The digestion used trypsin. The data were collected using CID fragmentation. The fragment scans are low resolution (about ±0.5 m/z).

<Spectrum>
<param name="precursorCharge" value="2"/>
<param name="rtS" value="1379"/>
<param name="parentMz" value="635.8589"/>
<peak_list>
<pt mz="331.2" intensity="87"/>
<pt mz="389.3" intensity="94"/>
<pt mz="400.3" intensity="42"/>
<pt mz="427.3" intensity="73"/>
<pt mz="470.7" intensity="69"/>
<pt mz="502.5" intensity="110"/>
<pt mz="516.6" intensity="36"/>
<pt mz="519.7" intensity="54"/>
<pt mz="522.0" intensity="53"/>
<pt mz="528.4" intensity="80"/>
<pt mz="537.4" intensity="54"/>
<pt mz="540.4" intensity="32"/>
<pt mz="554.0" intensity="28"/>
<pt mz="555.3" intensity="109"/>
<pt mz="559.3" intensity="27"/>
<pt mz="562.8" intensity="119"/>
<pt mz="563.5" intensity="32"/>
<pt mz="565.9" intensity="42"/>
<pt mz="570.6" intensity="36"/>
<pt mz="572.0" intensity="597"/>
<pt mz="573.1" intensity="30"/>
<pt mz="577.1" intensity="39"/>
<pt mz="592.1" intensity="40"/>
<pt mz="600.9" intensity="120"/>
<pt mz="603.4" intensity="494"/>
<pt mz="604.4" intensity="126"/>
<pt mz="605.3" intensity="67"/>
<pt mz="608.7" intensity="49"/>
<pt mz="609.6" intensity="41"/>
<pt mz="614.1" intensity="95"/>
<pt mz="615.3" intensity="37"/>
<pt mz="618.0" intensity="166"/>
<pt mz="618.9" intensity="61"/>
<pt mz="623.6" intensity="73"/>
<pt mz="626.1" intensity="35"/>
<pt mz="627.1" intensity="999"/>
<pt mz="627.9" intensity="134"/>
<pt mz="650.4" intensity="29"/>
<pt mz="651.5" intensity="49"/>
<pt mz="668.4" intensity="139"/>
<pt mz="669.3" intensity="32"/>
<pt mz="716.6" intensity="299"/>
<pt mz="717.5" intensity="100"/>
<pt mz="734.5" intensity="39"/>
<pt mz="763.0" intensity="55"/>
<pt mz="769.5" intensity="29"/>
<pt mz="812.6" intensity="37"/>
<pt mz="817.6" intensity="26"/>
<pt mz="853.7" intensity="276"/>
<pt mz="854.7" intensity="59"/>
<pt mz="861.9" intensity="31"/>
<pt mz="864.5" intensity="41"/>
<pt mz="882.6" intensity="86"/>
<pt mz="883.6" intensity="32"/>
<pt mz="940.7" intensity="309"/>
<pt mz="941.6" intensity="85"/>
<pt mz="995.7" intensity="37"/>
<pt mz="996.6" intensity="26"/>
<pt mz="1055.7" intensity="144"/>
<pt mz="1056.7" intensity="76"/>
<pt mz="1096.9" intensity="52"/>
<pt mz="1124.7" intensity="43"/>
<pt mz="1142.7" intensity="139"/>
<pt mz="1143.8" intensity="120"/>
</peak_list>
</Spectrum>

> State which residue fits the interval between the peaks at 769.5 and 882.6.
Spacing 113.1 -> leucine or isoleucine (L/I), residue mass 113.1.

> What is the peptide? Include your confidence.
KSDSHITILTR
Match probability: 99%

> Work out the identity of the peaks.
389.3  y3
502.5  y4
603.4  y5
716.6  y6
853.7  y7
427.3  y7(2+)
940.7  y8
1055.7  y9
528.4  y9(2+)
1142.7  y10
572.0  y10(2+)
331.2  b3
555.3  b5
668.4  b6
769.5  b7
882.6  b8
995.7  b9
1124.7  y10-H2O
400.3  b4-H2O
537.4  b5-H2O
650.4  b6-H2O
864.5  b8-H2O
627.1  parent-H2O(2+)
604.4  y5 isotope
669.3  b6 isotope
717.5  y6 isotope
854.7  y7 isotope
883.6  b8 isotope
941.6  y8 isotope
996.6  b9 isotope
1056.7  y9 isotope
1143.8  y10 isotope

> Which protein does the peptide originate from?
Epimerase family protein SAV0769 (SAV0769, Q99VK8), residues 23 to 33.

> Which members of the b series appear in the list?
b3, b5, b6, b7, b8 and b9.

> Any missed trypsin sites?
The number of missed sites is 1: after K1.

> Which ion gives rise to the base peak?
The ion parent-H2O(2+) accounts for m/z 627.1: the whole peptide after loss of water.